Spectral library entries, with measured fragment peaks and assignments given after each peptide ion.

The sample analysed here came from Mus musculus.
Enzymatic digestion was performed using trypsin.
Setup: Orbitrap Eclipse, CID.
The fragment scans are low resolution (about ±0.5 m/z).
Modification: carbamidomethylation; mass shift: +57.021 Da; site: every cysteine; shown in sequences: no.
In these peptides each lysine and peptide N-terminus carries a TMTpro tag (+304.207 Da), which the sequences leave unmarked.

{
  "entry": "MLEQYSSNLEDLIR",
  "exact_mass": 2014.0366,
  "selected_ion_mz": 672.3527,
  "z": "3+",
  "ions": [[288.41, 0.066, "y2"], [339.79, 0.082, "b3^2"], [401.21, 0.044], [403.73, 0.061], [436.50, 0.092], [451.36, 0.147], [485.53, 0.394, "b5^2"], [516.40, 0.191, "y4"], [517.52, 0.069, "y4 iso1"], [520.01, 0.072], [521.03, 0.049], [524.77, 0.050], [529.02, 0.306, "b6^2"], [538.51, 0.103], [549.55, 0.108, "b2"], [552.41, 0.126], [563.20, 0.054], [563.89, 0.111], [587.96, 0.124], [588.51, 0.052], [590.48, 0.056], [605.67, 0.066, "y10^2"], [620.42, 0.063, "b8-18^2"], [623.46, 0.055], [637.18, 0.189], [645.47, 0.368, "y5"], [646.52, 0.179, "y5 iso1"], [653.34, 0.051], [654.77, 0.097], [660.17, 0.048], [660.85, 0.618], [678.52, 0.071, "b3"], [679.50, 0.054], [685.94, 0.251, "b9^2"], [686.55, 0.159], [717.86, 0.112], [742.07, 0.083], [746.52, 0.114], [750.85, 0.146, "b10^2"], [758.57, 0.129, "y6"], [759.60, 0.074, "y6 iso1"], [806.61, 0.403, "b4"], [807.70, 0.250, "b4 iso1"], [808.43, 0.128], [855.80, 0.072], [856.49, 0.052], [864.92, 0.381, "b12^2"], [872.57, 0.108, "y7"], [912.43, 0.052], [921.37, 1.000, "b13^2"], [934.86, 0.166], [943.67, 0.056], [959.57, 0.150, "y8"], [960.68, 0.087, "y8 iso1"], [969.58, 0.132, "b5"], [970.56, 0.058, "b5 iso1"], [1011.58, 0.047], [1019.36, 0.079], [1029.58, 0.067, "y9-17"], [1046.64, 0.144, "y9"], [1047.64, 0.115, "y9 iso1"], [1056.68, 0.045, "b6"], [1209.60, 0.051, "y10"], [1210.67, 0.047, "y10 iso1"]]
}
Certainty: confident

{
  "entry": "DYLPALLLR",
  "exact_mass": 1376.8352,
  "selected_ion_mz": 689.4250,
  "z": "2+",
  "ions": [[420.39, 0.520, "b1"], [433.03, 0.112], [451.49, 0.402], [452.74, 0.168], [546.07, 0.215], [555.82, 0.156], [559.15, 0.102], [564.59, 0.082], [573.42, 0.131], [583.21, 0.209], [588.48, 0.102], [598.46, 0.094], [603.11, 0.143], [611.04, 0.092], [619.75, 0.228], [620.38, 0.312], [621.24, 0.354], [622.19, 0.091], [623.63, 0.145], [625.55, 0.084], [630.32, 0.104], [636.47, 0.095], [645.90, 0.120], [652.18, 0.108], [653.18, 0.148], [654.00, 0.103], [661.04, 0.195], [668.53, 0.138, "a3"], [669.49, 0.134], [671.48, 0.197], [672.21, 0.099], [673.40, 0.091], [677.48, 0.254], [678.62, 0.216], [680.53, 0.306, "parent-18^2"], [682.52, 0.312, "y6"], [696.49, 0.272, "b3"], [719.95, 0.308], [744.22, 0.094], [768.80, 0.183], [795.76, 0.168, "y7"], [796.73, 0.109, "y7 iso1"], [825.68, 0.110], [864.66, 0.230, "b5"], [867.36, 0.118], [897.62, 0.083], [953.44, 0.111], [958.72, 1.000, "y8"], [959.69, 0.109], [975.61, 0.081], [977.70, 0.442, "b6"], [1073.58, 0.113], [1090.73, 0.252, "b7"], [1145.60, 0.085], [1148.78, 0.144], [1203.85, 0.186, "b8"], [1216.76, 0.473], [1217.80, 0.937], [1218.79, 0.518], [1219.76, 0.120], [1220.80, 0.787], [1221.86, 0.477], [1222.80, 0.823], [1223.77, 0.689]]
}
Certainty: confident

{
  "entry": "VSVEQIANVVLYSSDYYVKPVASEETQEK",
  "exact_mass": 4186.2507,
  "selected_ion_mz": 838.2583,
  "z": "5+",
  "ions": [[388.38, 0.084], [451.49, 0.583, "y1"], [480.84, 0.169], [516.64, 0.317], [532.46, 0.086], [573.65, 0.214], [580.53, 0.494, "y2"], [613.44, 0.113, "y8^2"], [618.75, 0.150], [622.87, 0.815], [623.67, 0.950], [652.27, 0.121], [672.51, 0.646], [673.29, 0.372], [695.48, 0.160], [702.90, 0.199], [706.60, 0.351], [708.49, 0.157, "y3"], [711.76, 0.595], [729.09, 0.483], [729.83, 0.423], [760.77, 0.153, "y14^3"], [762.14, 0.121], [799.13, 0.297, "y15^3"], [809.52, 0.178, "y4"], [810.48, 0.301], [811.23, 0.415], [824.19, 0.084], [827.97, 0.177, "y16^3"], [847.59, 0.177, "b5"], [853.94, 0.107], [854.59, 0.151], [888.56, 0.092, "b14-18^2"], [905.47, 0.194], [911.43, 1.000, "y18^3"], [917.35, 0.126], [923.27, 0.897], [927.67, 0.143, "y11^2"], [928.38, 0.099], [935.26, 0.173], [943.35, 0.112], [949.11, 0.679, "y19^3"], [960.74, 0.092, "b6"], [971.50, 0.112], [972.59, 0.117], [976.16, 0.316], [982.28, 0.998, "y20^3"], [1012.25, 0.121], [1016.01, 0.171], [1031.71, 0.094, "b7"], [1036.79, 0.246, "b16^2"], [1053.42, 0.189], [1059.77, 0.077], [1076.79, 0.144, "y23^3"], [1118.65, 0.406], [1141.91, 0.125], [1147.68, 0.104], [1161.05, 0.127], [1167.72, 0.204, "b18^2"], [1168.43, 0.246], [1244.77, 0.116, "b9"], [1343.81, 0.106, "b10"], [1384.21, 0.264, "b19^2"], [1421.84, 0.115, "y10"]]
}
Certainty: confident

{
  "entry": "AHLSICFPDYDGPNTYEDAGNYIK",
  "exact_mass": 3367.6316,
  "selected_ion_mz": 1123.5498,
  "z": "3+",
  "ions": [[448.67, 0.125], [451.35, 0.471, "y1"], [452.29, 0.128, "y1 iso1"], [564.46, 0.324, "y2"], [626.56, 0.217, "b3"], [674.10, 0.140], [713.38, 0.159], [727.47, 0.284, "y3"], [728.51, 0.134, "y3 iso1"], [755.13, 0.142, "b10^2"], [798.67, 0.113, "a5"], [808.79, 0.155], [812.64, 0.732, "b11^2"], [826.64, 0.315, "b5"], [841.56, 0.187], [845.51, 0.173], [873.51, 0.281, "y13^2"], [874.09, 0.277], [898.65, 0.681, "y5"], [899.58, 0.214, "y5 iso1"], [946.51, 0.114, "b14^2"], [969.63, 0.533, "y6"], [970.71, 0.157, "y6 iso1"], [975.36, 0.178], [986.75, 0.354, "b6"], [988.47, 0.124], [997.42, 0.237, "b15^2"], [1012.72, 0.229, "y15^2"], [1042.84, 0.245], [1055.66, 0.110], [1069.92, 0.267], [1078.74, 0.343, "b16^2"], [1084.71, 0.527, "y7"], [1085.75, 0.161, "y7 iso1"], [1133.69, 0.220, "b7"], [1134.65, 0.129, "b7 iso1"], [1192.28, 0.395, "y18^2"], [1200.65, 0.422, "b18^2"], [1201.20, 0.403], [1213.68, 0.425, "y8"], [1214.87, 0.167, "y8 iso1"], [1236.35, 0.717, "b19^2"], [1265.14, 0.352], [1272.72, 0.202], [1313.20, 0.148], [1321.96, 0.387, "b21^2"], [1345.80, 0.306, "b9"], [1346.83, 0.145, "b9 iso1"], [1376.86, 0.284, "y9"], [1377.85, 0.190, "y9 iso1"], [1394.62, 0.182], [1403.09, 0.256, "b22^2"], [1403.81, 0.896], [1429.29, 0.115], [1446.43, 0.137], [1451.78, 0.132], [1460.28, 1.000], [1508.82, 0.131, "b10"], [1509.86, 0.160], [1607.68, 0.165], [1623.94, 0.569, "b11"], [1624.97, 0.360, "b11 iso1"], [1746.18, 0.193], [1747.21, 0.271]]
}
Certainty: confident

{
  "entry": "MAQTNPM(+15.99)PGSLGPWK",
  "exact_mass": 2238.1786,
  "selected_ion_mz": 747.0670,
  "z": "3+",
  "ions": [[245.15, 0.054], [337.23, 0.073], [368.07, 0.345, "y3^2"], [396.50, 0.190, "y4^2"], [412.29, 0.046], [416.99, 0.039], [451.50, 0.139, "y1"], [452.46, 0.037, "y1 iso1"], [453.28, 0.050], [474.36, 0.059], [474.94, 0.043], [507.96, 0.039], [539.42, 0.123], [548.13, 0.266, "b7^2"], [564.56, 0.082, "y8-18^2"], [565.14, 0.036], [573.76, 0.796, "y8^2"], [574.66, 0.064], [581.52, 0.053], [616.13, 0.040, "b9-18^2"], [625.14, 0.268, "b9^2"], [635.68, 0.071], [637.51, 0.075, "y2"], [656.37, 0.039], [659.54, 0.100, "b10-18^2"], [660.04, 0.099], [668.57, 0.055, "b10^2"], [686.45, 0.067, "y10-18^2"], [687.05, 0.044], [695.58, 0.662, "y10^2"], [696.17, 0.398], [697.08, 0.082], [701.99, 0.034], [707.28, 0.096], [708.16, 0.048], [716.28, 1.000, "b11-18^2"], [717.17, 0.103], [720.14, 0.086], [725.17, 0.184, "b11^2"], [726.10, 0.157], [726.77, 0.039], [734.58, 0.616, "y3"], [735.77, 0.480], [753.82, 0.085, "b12^2"], [791.05, 0.041], [791.62, 0.973, "y4"], [792.69, 0.480, "y4 iso1"], [850.60, 0.908, "b5"], [851.53, 0.311, "b5 iso1"], [852.30, 0.064], [895.66, 0.055], [904.66, 0.096, "y5"], [905.63, 0.039, "y5 iso1"], [991.86, 0.040, "y6"], [1094.65, 0.616, "b7"], [1095.63, 0.382, "b7 iso1"], [1096.64, 0.040], [1127.83, 0.035, "y8-18"], [1145.76, 0.257, "y8"], [1146.81, 0.216, "y8 iso1"], [1448.87, 0.079, "b11"], [1449.83, 0.061, "b11 iso1"], [1505.88, 0.082, "b12"], [1506.84, 0.086, "b12 iso1"]]
}
Certainty: confident

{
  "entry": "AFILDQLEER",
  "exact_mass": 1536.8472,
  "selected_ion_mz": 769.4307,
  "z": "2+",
  "ions": [[304.22, 0.050, "y2"], [376.18, 0.066], [420.12, 0.034], [451.76, 0.069], [523.51, 0.104, "b2"], [582.41, 0.038], [605.50, 0.135], [606.46, 0.046], [636.37, 0.083, "b3"], [636.85, 0.045], [641.20, 0.042], [643.44, 0.031], [656.46, 0.094, "y5-18"], [657.37, 0.050], [674.42, 0.385, "y5"], [680.50, 0.030], [692.15, 0.052], [703.32, 0.038], [703.80, 0.046], [714.16, 0.036], [730.55, 0.164], [737.44, 0.044], [738.47, 0.051], [739.27, 0.035], [740.87, 0.064], [741.58, 0.143], [742.43, 0.142], [743.50, 0.216], [748.35, 0.032], [749.68, 0.073, "b4"], [751.48, 0.046], [752.21, 0.031], [757.56, 0.075], [759.92, 0.045], [760.51, 0.102, "parent-18^2"], [789.17, 0.033], [795.55, 0.111], [796.60, 0.152], [797.61, 0.102], [802.47, 0.080], [849.02, 0.032], [851.05, 0.159], [851.63, 0.217], [864.64, 0.607, "b5"], [890.18, 0.041], [891.97, 0.030], [902.54, 0.093, "y7"], [903.43, 0.038, "y7 iso1"], [933.67, 0.048], [951.53, 0.032], [992.79, 0.100, "b6"], [1015.82, 0.069], [1105.86, 0.050, "b7"], [1118.49, 0.042], [1120.72, 0.052], [1146.31, 0.033], [1162.73, 0.142, "y9"], [1234.81, 0.163, "b8"], [1306.84, 0.049], [1363.70, 0.092], [1364.84, 0.030], [1377.87, 1.000], [1378.72, 0.092], [1382.98, 0.062]]
}
Certainty: confident